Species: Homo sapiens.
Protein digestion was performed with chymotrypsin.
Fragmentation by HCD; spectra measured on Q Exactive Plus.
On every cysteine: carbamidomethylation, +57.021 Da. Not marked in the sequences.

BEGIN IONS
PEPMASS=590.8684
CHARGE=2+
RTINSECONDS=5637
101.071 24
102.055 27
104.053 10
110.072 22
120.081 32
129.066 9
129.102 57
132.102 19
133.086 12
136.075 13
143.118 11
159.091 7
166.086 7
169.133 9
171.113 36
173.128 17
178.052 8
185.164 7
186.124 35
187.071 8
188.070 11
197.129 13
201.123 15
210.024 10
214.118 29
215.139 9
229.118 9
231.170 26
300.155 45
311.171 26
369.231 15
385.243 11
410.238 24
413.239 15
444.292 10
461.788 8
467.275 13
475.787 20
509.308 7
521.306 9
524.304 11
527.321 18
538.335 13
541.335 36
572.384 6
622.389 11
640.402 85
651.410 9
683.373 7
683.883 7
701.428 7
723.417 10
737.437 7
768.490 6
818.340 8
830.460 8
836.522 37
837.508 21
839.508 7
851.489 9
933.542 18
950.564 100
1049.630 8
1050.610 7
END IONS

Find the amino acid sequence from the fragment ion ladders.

Precursor: m/z 590.8684; charge: 2+; neutral mass: 1179.722 Da.

y ladder (C-terminus first), start = water + proton (19.018):
y1 132.102: +113.084 = L/I
y2 231.170: +99.068 = V
y? 768.490: +537.320 = a gap (residues unknown)
Step from the final y ion to the whole peptide (MH+): 412.24 = a gap (residues unknown)

With a proton (1.007) as the starting point, the b ladder from the N-terminus reads:
b2 171.113: +170.106 = a gap that fits A + V, or G + L/I (order open)
b3 300.155: +129.042 = E
b4 413.239: +113.084 = L/I
b5 541.335: +128.096 = K
b6 640.402: +99.067 = V
b8 836.522: +196.120 = a gap that fits P + V (order open)
b9 950.564: +114.042 = N
b10 1049.630: +99.066 = V
Whole peptide (MH+, less water) minus the last b ion: 113.09 = L/I

What the steps support is (170.106 Da)ELKV(196.120 Da)NVL; they leave the rest open. L stands for leucine or isoleucine, which have the same mass.

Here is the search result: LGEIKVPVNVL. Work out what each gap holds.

Gap 170.106 -> LG (170.106)
Gap 196.120 -> PV (196.121)
The peptide's calculated mass is 1179.723 Da.

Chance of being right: 0.99
Explained peaks:
* 132.102 = y(1)
* 231.170 = y(2)
* 768.490 = y(7)
* 171.113 = b(2)
* 300.155 = b(3)
* 413.239 = b(4)
* 541.335 = b(5)
* 640.402 = b(6)
* 369.231 = b(7)^2
* 836.522 = b(8)
* 950.564 = b(9)
* 475.787 = b(9)^2
* 1049.630 = b(10)
* 1050.610 = y(10)-17
* 524.304 = b(5)-17
* 622.389 = b(6)-18
* 933.542 = b(9)-17
* 467.275 = b(9)-17^2
* 143.118 = a(2)
* 385.243 = a(4)
* 169.133 = int(VP-28)
* 186.124 = int(VN-28)
* 187.071 = int(GE)
* 197.129 = int(VP)
* 214.118 = int(VN)
* 311.171 = int(PVN)
* 410.238 = int(VPVN)
* 102.055 = imm E